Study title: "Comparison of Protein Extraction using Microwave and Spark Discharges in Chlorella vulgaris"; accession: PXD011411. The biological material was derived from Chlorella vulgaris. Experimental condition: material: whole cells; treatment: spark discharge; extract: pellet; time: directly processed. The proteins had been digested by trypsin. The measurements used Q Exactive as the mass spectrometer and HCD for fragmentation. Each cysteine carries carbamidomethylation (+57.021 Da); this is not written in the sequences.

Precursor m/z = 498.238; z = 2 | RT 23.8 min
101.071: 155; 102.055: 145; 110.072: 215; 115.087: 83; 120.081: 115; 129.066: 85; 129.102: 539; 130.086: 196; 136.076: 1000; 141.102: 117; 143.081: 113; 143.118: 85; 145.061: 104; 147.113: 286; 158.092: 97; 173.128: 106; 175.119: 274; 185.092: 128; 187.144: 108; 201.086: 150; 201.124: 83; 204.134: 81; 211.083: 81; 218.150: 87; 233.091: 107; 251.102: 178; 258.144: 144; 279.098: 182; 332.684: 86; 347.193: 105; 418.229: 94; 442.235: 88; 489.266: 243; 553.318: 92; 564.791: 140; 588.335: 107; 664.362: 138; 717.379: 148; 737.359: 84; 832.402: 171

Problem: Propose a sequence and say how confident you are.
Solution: YDEVAAAEK
Confidence: 0.99

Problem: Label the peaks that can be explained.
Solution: imm E (102.055); AA-CO internal (115.087); y1-H2O (129.102); y1-NH3 (130.086); imm Y (136.076); AA internal (143.081); y1 (147.113); AE internal (201.086); a2 (251.102); y2-H2O (258.144); b2 (279.098); y3 (347.193); y4 (418.229); y5 (489.266); y6 (588.335); y7 (717.379); y8 (832.402)